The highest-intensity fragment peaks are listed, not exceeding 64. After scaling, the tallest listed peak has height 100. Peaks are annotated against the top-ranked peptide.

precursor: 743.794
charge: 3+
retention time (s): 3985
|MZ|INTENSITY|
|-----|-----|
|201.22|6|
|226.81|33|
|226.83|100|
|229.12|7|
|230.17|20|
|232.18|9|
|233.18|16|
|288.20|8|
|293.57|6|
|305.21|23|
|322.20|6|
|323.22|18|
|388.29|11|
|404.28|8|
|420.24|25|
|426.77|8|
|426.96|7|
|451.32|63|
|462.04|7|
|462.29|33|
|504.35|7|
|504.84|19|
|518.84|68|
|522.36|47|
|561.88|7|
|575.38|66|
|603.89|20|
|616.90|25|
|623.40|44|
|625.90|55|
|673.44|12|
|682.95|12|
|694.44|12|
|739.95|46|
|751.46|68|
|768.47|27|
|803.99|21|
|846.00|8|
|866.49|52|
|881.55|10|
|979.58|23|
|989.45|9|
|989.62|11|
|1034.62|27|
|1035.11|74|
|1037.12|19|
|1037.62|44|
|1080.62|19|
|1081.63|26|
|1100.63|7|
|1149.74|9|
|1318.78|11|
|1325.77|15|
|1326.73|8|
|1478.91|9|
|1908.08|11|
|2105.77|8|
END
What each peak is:
y1 451.32
y2 522.36
y3 623.40
y4 694.44
y5 751.46
y6 866.49
y7 979.58
y8 1080.62
b1 420.24
b2(2+) 426.77
b3(2+) 462.29
b4(2+) 518.84
b5 1149.74
b5(2+) 575.38
b6(2+) 625.90
b8 1478.91
b8(2+) 739.95
b9(2+) 768.47
b10(2+) 803.99
y2-H2O 504.35
b6-H2O(2+) 616.90
b7-H2O(2+) 673.44
b11-NH3(2+) 846.00
internal ID 229.12
cleaved tag 305.21
y8+i 1081.63
Proposed peptide: [TMTpro]-DK[TMTpro]ALITIDGATAK[TMTpro]
Confidence: 99%
Modifications: a TMTpro tag on the N-terminus, a TMTpro tag on K2 and a TMTpro tag on K13 | Formula: C81[13C]21H176N18[15N]6O29 | Calculated monoisotopic mass: 2228.3562 Da | Explained intensity: 59% | Backbone bonds with an ion: 12 of 12 | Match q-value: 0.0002 | Protein match: Ribonuclease R (vacB, Q6MQN7) | Location: 189-201

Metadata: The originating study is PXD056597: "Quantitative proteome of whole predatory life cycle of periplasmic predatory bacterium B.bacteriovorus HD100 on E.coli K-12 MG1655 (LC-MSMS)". The sample was obtained from Bdellovibrio bacteriovorus HD100. The sample: strain: HD100 and K-12 MG1655; material: cell pellet; genotype: wild type; medium: Ca/HEPES buffer. The digest was prepared with trypsin. Mass spectrometer used: Orbitrap Fusion Lumos.